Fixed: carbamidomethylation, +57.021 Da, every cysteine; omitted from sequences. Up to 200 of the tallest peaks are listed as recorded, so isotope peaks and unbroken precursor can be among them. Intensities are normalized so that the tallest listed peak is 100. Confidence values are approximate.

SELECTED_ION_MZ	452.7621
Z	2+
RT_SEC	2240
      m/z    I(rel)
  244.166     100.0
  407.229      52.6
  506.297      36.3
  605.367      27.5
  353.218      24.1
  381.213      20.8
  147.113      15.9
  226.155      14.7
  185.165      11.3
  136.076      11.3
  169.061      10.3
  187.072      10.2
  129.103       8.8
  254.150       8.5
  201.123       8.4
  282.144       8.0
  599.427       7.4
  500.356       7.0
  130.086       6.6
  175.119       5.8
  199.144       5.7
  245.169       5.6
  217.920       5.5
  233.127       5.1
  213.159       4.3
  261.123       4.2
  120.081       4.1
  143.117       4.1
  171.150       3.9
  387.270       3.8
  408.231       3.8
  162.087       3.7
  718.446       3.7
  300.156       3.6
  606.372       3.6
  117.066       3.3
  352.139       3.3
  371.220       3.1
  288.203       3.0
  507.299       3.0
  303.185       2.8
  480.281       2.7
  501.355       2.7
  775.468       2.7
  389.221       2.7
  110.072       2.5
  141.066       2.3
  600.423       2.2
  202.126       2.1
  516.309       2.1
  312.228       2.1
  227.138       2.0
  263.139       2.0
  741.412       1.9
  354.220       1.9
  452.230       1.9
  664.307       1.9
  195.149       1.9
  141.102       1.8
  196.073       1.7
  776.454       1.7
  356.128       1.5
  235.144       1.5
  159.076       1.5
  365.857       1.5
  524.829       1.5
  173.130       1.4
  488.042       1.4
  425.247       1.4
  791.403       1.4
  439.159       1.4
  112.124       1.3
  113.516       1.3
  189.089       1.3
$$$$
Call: EGLVVYPK [very high]
Mods: none
Chemical formula: C43H69N9O12
Theoretical neutral mass: 903.5066 Da
Bonds covered: 7 of 7
Protein match: Adenylosuccinate lyase (ADSL, P30566)
Termini: one end was not made by the enzyme
Residues whose order the peaks leave open: none
Marked peaks:
- y1-H2O, 129.103
- y1-NH3, 130.086
- immonium Y, 136.076
- y1, 147.113
- a2, 159.076
- b2-H2O, 169.061
- int VV-CO, 171.150
- int LV-CO, 185.165
- b2, 187.072
- int VV, 199.144
- int LV, 213.159
- y2-H2O, 226.155
- y2-NH3, 227.138
- int YP-CO, 233.127
- int VY-CO, 235.144
- y2, 244.166
- y2+i, 245.169
- int YP, 261.123
- int VY, 263.139
- b3-H2O, 282.144
- b3, 300.156
- y5^2, 303.185
- int LVV, 312.228
- b4-H2O, 381.213
- y3-H2O, 389.221
- y3, 407.229
- y3+i, 408.231
- b5-H2O, 480.281
- y4, 506.297
- y4+i, 507.299
- y5, 605.367
- y5+i, 606.372
- y6, 718.446
- y7, 775.468

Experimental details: Source species: Homo sapiens. The proteins underwent trypsin digestion. Spectra were acquired by HCD fragmentation; the instrument was Q Exactive.